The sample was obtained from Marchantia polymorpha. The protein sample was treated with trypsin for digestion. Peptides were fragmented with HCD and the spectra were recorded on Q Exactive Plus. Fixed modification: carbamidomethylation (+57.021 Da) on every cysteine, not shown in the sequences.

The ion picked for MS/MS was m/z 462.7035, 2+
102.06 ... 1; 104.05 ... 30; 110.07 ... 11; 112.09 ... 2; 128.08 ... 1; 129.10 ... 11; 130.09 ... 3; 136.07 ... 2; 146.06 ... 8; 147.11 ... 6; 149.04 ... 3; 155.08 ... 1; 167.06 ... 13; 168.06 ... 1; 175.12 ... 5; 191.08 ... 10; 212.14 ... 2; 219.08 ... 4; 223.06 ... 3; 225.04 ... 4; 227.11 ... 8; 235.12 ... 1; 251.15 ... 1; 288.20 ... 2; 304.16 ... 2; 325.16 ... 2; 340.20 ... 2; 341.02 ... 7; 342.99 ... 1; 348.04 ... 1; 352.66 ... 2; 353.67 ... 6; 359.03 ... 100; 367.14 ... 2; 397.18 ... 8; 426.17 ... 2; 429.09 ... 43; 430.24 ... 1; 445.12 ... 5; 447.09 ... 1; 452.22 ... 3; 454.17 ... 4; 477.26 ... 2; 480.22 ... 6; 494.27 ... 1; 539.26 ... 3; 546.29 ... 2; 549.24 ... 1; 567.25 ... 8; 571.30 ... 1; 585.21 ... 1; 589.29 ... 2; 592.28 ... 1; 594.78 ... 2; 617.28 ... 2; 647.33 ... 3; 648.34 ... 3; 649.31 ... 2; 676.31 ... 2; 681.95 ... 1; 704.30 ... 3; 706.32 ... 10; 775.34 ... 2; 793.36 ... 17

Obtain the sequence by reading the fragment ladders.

The neutral mass is 923.392 Da for the 2+ precursor at m/z 462.7035.

y series, read from the C-terminus, beginning at water plus a proton (19.018):
y2 227.11: +208.09 = a gap consistent with A + H
y3 340.20: +113.09 = L/I
y4 477.26: +137.06 = H
y5 592.28: +115.02 = D
y6 649.31: +57.03 = G
y7 706.32: +57.01 = G
y8 793.36: +87.04 = S
Between the last y ion and the whole peptide (MH+): 131.04 = M

b series, read from the N-terminus, starting from a proton (1.007):
b2 219.08: +218.07 = a gap consistent with A + M(+15.99), or M + S
b(n) 585.21: +366.13 = unidentified residues
(MH+ - H2O) less the final b ion: 321.18 = unidentified residues

Combined: MSGGDHL<208.09>. These steps give only the mass of each gap. L = Leu or Ile.

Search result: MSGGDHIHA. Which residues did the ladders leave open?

208.09: HA, 208.096 by calculation
The peptide's calculated mass is 923.392 Da.

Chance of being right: 0.99
Annotation: imm. M 104.05, imm. H 110.07, a2 191.08, b2 219.08, y2 227.11, y6 2+ 325.16, y3 340.20, y7 2+ 353.67, internal GGDH 367.14, y8 2+ 397.18, y4 477.26, b6 585.21, y5 592.28, y6 649.31, y7 706.32, y8 793.36